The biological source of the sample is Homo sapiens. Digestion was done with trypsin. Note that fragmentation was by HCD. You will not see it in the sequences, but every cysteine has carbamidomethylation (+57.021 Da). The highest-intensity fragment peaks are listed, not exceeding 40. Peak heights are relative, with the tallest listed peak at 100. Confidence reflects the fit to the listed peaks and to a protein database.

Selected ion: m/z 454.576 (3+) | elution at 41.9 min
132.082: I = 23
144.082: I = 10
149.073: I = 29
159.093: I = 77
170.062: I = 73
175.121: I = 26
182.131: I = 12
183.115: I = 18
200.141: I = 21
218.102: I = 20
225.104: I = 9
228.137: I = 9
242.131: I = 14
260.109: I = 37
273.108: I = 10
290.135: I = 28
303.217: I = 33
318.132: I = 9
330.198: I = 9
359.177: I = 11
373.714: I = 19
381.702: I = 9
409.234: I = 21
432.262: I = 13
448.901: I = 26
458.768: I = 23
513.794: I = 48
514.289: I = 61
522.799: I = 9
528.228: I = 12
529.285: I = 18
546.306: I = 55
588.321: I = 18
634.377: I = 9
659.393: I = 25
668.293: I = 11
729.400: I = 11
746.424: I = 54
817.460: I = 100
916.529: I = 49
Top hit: WMQVASLNEKR
Reliability: 99%
Mods: none
Calculated monoisotopic mass: 1360.6922 Da
Backbone bonds with an ion: 10 of 10
Peak annotations:
159.09: immonium W
175.12: y1
200.14: int QV-CO
228.14: int QV
260.11: int MQ
290.14: a2
303.22: y2
318.13: b2
330.20: y5^2
359.18: int MQV
373.71: y6^2
409.23: y7^2
432.26: y3
448.90: precursor-NH3^3
458.77: y8^2
513.79: y9-H2O^2
514.29: y9-NH3^2
522.80: y9^2
528.23: b4-NH3
529.29: y4-NH3
546.31: y4
588.32: y10^2
659.39: y5
729.40: y6-NH3
746.42: y6
817.46: y7
916.53: y8